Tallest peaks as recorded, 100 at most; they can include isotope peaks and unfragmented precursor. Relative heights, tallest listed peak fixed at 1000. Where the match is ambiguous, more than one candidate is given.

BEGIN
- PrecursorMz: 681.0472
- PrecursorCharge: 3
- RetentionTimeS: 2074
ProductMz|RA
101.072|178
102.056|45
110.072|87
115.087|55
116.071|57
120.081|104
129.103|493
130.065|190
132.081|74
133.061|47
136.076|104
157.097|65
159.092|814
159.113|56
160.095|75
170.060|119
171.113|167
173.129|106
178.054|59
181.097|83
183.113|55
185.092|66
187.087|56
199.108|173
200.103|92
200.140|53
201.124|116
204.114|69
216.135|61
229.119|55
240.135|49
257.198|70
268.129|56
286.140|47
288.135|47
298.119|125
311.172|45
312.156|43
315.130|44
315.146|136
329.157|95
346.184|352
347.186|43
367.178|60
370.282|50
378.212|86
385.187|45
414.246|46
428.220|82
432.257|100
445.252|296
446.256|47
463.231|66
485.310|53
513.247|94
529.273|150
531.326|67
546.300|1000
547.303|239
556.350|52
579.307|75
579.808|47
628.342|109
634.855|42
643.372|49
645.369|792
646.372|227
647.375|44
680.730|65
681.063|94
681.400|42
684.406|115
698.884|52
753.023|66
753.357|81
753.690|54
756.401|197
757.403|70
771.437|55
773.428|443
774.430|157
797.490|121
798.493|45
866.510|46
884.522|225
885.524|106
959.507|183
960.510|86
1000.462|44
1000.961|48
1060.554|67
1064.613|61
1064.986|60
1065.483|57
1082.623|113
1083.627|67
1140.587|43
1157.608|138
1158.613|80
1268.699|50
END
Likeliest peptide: KKLDAQLSPTWQVTVGRN
Chance of being right: 99%
Could also be: none
Mods: none | Calculated monoisotopic mass: 2040.1116 Da | Bonds covered: 15 of 17 | Precursor neutral mass: 2040.120 Da | Order not shown by the fragments: G16-R17
Identified fragments: 133.06 (y1) | 346.18 (y3) | 445.25 (y4) | 546.30 (y5) | 645.37 (y6) | 773.43 (y7) | 959.51 (y8) | 1060.55 (y9) | 1157.61 (y10) | 579.31 (y10^2+) | 257.20 (b2) | 129.10 (b2^2+) | 370.28 (b3) | 485.31 (b4) | 556.35 (b5) | 684.41 (b6) | 797.49 (b7) | 884.52 (b8) | 1082.62 (b10) | 1268.70 (b11) | 634.86 (b11^2+) | 698.88 (b12^2+) | 329.16 (y3-NH3) | 529.27 (y5-NH3) | 628.34 (y6-NH3) | 756.40 (y7-NH3) | 378.21 (y7-H2O^2+) | 1140.59 (y10-NH3) | 866.51 (b8-H2O) | 1064.61 (b10-H2O) | 157.10 (internal-VG) | 171.11 (internal-PT-CO) | 173.13 (internal-LS-CO) | 181.10 (internal-PT-H2O) | 183.11 (internal-LS-H2O) | 185.09 (internal-SP) | 199.11 (internal-PT) | 200.10 (internal-AQ) | 201.12 (internal-LS) | 229.12 (internal-LD) | 268.13 (internal-SPT-H2O) | 286.14 (internal-SPT) | 288.14 (internal-TW) | 315.13 (internal-DAQ) | 315.15 (internal-WQ) | 367.18 (internal-PTW-H2O) | 385.19 (internal-PTW) | 414.25 (internal-TVGR) | 513.25 (internal-PTWQ) | 101.07 (Q immonium) | 159.09 (W immonium) | 160.10 (W immonium isotope) | 347.19 (y3 isotope) | 446.26 (y4 isotope) | 547.30 (y5 isotope) | 579.81 (y10^2+ isotope) | 646.37 (y6 isotope) | 647.38 (y6 2nd isotope) | 757.40 (y7-NH3 isotope) | 774.43 (y7 isotope) | 798.49 (b7 isotope) | 885.52 (b8 isotope) | 960.51 (y8 isotope) | 1083.63 (b10 isotope) | 1158.61 (y10 isotope)

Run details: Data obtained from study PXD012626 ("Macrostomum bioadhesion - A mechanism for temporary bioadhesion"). Sample origin: Macrostomum lignano. Sample details: strain: DV1; material: tail tissue; extract: deglycosylated. Digestion was done with Lys-N. The mass spectrometer used was Q Exactive, with HCD as the fragmentation method.